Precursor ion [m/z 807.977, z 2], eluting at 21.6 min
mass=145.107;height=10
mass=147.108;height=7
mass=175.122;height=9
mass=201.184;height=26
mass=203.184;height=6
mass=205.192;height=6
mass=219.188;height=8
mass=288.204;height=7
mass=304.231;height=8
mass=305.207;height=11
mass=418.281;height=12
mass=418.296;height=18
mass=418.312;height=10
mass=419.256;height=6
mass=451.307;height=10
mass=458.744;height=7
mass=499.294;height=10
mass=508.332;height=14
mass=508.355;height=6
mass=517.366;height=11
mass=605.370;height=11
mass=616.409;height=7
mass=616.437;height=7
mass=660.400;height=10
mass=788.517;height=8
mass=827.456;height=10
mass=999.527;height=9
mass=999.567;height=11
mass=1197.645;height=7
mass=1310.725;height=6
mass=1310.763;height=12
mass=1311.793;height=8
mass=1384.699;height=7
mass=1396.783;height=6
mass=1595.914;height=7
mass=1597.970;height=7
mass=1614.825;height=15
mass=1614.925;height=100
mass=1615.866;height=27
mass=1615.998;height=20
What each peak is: 418.296: b1+ | 508.332: y2+ | 517.366: b2+ | 616.437: b3+ | 788.517: b5+ | 827.456: y5+ | 999.527: y7+
Match: [iTRAQ8plex]-LVVTAGFDGK[iTRAQ8plex]
ID confidence: 99%
Other possibilities: -
Elemental formula: C60[13C]14H123N17[15N]2O20 | Monoisotopic mass: 1613.9602 Da | Order taken from the database: T4-A5, G6-D8, G9-K10

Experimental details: Source organism: Arachis hypogaea. The proteins underwent trypsin digestion. Instrument for these spectra: TripleTOF 5600.